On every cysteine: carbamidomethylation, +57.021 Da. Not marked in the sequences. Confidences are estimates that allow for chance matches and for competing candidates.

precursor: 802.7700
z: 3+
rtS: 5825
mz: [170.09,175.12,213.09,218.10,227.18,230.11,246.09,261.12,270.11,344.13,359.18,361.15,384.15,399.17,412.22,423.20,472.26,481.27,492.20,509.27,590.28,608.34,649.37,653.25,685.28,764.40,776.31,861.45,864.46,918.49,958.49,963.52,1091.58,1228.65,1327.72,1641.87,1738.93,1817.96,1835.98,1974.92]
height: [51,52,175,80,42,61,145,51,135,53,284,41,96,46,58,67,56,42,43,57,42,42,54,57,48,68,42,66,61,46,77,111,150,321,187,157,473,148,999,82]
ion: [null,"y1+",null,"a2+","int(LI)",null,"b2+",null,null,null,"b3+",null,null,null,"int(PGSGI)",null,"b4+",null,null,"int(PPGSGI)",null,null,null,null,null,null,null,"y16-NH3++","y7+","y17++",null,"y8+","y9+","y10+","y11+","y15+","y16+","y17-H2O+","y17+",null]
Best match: NMLIVPPGSGIVHQVNLEYLGR - confident
Formula: C108H176N30O30S; Share of listed intensity explained: 72%; Backbone bonds with an ion: 12 of 21; Measured neutral mass: 2405.288 Da; Stretches of unproven order: N1-M2, G8-I11, N16-G21

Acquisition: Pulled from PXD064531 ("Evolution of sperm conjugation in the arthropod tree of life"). The sample: organism: Cuerna striata; material: spermatostyles (pooled from several males); extract: SDS-PAGE gel slice, in-gel tryptic digest; fraction: gel slice 2. Digestion of the proteins employed trypsin. What were the spectra measured on? Orbitrap Fusion Lumos.